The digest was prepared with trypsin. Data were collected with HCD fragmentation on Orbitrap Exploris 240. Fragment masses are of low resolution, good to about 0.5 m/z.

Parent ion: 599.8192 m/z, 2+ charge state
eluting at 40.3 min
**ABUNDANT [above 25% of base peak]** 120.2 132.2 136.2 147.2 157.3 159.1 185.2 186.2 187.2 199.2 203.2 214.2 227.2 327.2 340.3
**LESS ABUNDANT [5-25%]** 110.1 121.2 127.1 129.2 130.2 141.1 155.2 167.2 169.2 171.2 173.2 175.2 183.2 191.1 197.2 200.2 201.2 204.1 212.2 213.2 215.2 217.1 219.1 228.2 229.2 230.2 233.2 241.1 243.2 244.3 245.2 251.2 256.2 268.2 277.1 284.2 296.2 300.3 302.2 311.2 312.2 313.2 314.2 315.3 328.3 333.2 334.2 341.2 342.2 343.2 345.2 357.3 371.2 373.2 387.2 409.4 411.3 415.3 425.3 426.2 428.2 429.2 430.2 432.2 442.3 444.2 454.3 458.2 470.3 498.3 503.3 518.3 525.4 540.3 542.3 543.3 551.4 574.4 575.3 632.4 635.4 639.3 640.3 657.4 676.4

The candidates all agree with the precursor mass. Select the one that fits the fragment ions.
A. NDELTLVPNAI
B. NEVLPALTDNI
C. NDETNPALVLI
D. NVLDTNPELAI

Best fit: D
Compare the matched b and y ions: 3 for A, 4 for B, 4 for C and 8 for D.

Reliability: 0.99
Labelled peaks: 186.2 a2, 214.2 b2, 203.2 y2, 132.2 y1, 185.2 y2-H2O, 327.2 b3, 657.4 b6, 543.3 b5, 442.3 b4, 542.3 y5, 525.4 b5-H2O, 425.3 b4-NH3